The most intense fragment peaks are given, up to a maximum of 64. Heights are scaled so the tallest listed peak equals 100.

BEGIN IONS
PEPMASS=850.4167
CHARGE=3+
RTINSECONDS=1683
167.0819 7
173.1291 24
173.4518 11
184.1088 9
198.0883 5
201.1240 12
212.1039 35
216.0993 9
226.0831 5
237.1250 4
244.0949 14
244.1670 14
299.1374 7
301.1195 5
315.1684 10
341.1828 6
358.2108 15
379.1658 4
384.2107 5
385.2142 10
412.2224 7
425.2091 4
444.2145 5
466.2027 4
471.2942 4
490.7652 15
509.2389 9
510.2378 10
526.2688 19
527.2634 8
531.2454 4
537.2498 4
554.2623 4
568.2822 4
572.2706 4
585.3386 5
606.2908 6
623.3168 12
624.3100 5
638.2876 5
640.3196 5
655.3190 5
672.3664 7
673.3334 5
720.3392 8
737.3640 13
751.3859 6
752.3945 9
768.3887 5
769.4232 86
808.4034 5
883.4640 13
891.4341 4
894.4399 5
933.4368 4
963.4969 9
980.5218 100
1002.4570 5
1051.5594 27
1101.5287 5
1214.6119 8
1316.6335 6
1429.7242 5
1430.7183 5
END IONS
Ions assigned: 244.1670 (y2), 358.2108 (y3), 471.2942 (y4), 585.3386 (y5), 672.3664 (y6), 769.4232 (y7), 385.2142 (y7++), 883.4640 (y8), 980.5218 (y9), 490.7652 (y9++), 1051.5594 (y10), 1214.6119 (y11), 1429.7242 (y13), 808.4034 (y15++), 201.1240 (b2), 315.1684 (b3), 444.2145 (b4), 572.2706 (b6), 933.4368 (b9), 341.1828 (y3-NH3), 752.3945 (y7-NH3), 963.4969 (y9-NH3), 554.2623 (b6-H2O), 768.3887 (b8-H2O), 1002.4570 (b10-H2O), 1101.5287 (b11-H2O), 1316.6335 (b13-H2O), 173.1291 (a2), 184.1088 (int. PN-CO), 198.0883 (int. NT-H2O), 212.1039 (int. PN), 216.0993 (int. NT), 226.0831 (int. NE-H2O), 244.0949 (int. NE), 299.1374 (int. NPS), 379.1658 (int. NTY), 412.2224 (int. PSNI), 526.2688 (int. PSNIN), 623.3168 (int. PNPSNI), 1430.7183 (y13 isotope)
Peptide matches:
#1 SLNEGATLM(ox)SVNTYAPNPSNINPK as its M+1 isotope, probability 0.90
Mods: oxidation on M9
Elemental formula: C108H174N30O39S
Precursor neutral mass: 2548.228 Da (M+1 peak)

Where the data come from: The sample material stems from Fusobacterium nucleatum subsp. nucleatum ATCC 23726. Sample details: strain: ATCC 23726. Proteolytic enzyme: trypsin. Measured on Orbitrap Fusion (HCD).